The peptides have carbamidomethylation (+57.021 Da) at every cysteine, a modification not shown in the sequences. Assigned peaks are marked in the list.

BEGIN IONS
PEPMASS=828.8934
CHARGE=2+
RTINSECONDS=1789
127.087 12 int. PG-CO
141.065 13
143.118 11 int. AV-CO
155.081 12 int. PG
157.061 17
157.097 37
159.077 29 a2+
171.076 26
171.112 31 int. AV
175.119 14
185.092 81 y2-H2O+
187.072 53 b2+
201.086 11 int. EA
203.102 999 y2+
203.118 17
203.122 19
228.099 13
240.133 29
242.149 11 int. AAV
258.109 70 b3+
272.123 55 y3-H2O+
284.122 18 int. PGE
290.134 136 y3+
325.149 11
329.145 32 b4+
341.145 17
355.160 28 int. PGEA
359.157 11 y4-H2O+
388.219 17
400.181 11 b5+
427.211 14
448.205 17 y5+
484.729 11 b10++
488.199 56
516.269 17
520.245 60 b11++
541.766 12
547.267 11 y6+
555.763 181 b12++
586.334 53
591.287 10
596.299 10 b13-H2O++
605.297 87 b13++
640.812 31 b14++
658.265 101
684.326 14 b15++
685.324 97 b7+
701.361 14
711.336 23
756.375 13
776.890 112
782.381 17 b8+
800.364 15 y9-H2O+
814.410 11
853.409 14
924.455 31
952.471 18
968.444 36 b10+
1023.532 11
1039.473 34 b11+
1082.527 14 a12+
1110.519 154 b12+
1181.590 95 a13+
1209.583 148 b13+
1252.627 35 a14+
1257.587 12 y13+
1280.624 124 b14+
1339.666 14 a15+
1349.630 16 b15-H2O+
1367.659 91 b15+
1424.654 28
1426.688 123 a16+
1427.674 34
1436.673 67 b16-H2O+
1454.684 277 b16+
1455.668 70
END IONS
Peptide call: GEAAAERPGEAAVASSPS
Estimated confidence: 99%
Alternative assignments: none
Modified residues: none
Error: -1.7 ppm
Share of listed intensity explained: 80%
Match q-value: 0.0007
Protein: Myristoylated alanine-rich C-kinase substrate (MARCKS, P29966)
Location: 12-29
Taxon: Homo sapiens
Neutral mass: 1655.772 Da
Residues whose order the peaks leave open: G1-E2, E6-R7, G9-E10, P17-S18

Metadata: Sample origin: Homo sapiens. Recorded for this sample: material: tumor tissue; clinical group: papillary craniopharyngioma. Digested with trypsin. MS instrument: Q Exactive Plus | fragmentation: HCD.